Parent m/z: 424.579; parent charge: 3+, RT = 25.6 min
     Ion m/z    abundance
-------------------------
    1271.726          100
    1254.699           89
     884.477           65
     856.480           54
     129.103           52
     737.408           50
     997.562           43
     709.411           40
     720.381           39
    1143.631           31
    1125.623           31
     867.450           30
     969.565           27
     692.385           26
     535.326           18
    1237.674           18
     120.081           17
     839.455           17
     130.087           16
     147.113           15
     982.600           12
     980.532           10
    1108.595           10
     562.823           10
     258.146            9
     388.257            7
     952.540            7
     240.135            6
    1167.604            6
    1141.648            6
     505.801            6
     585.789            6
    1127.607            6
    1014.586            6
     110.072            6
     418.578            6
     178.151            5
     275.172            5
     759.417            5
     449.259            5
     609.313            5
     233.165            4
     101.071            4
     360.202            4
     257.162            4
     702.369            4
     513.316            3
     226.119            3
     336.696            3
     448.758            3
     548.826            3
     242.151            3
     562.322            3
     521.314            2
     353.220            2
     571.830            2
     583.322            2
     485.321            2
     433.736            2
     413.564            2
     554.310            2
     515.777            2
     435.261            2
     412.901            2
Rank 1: KVRESHFLQK
Certainty: very strong
Modified residues: none | Molecular formula: C57H94N18O15 | Monoisotopic mass: 1270.7146 Da | Explained intensity: 73% | Protein match: Protein KHNYN (KHNYN, O15037) | Residues: 491-500 | Taxon: Homo sapiens | Stretches of unproven order: V2-E4
Peaks accounted for:
ion	m/z
y1+ +K	147.11
y2+ +Q	275.17
y3+ +L	388.26
y4+ +F	535.33
y5++ +H	336.70
y6+ +S	759.42
y9+ +VRE	1143.63
b4+	513.32
b4++	257.16
b6+ +SH	737.41
b7+ +F	884.48
b8+ +L	997.56
b9+ +Q	1125.62
y1-H2O+	129.10
y1-NH3+	130.09
y2-NH3+	258.15
b5-NH3+	583.32
b6-NH3+	720.38
b6-H2O++	360.20
b7-NH3+	867.45
b7-H2O++	433.74
b8-NH3+	980.53
b9-NH3+	1108.60
b9-H2O++	554.31
a4+	485.32
a6+	709.41
a7+	856.48
a8+	969.57
precursor-H2O+++	418.58
precursor+	1271.73
internal LQ	242.15
Imm-Q	101.07
Imm-H	110.07
Imm-F	120.08

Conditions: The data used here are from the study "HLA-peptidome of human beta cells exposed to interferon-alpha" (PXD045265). This one is from Homo sapiens. Recorded for this sample: strain: ECN90 beta-cell line; material: pancreatic beta cells; treatment: interferon-alpha; fraction: even HPLC fractions pool. A protease was not used on the sample before the peptides were measured. Instrument used: Q Exactive HF.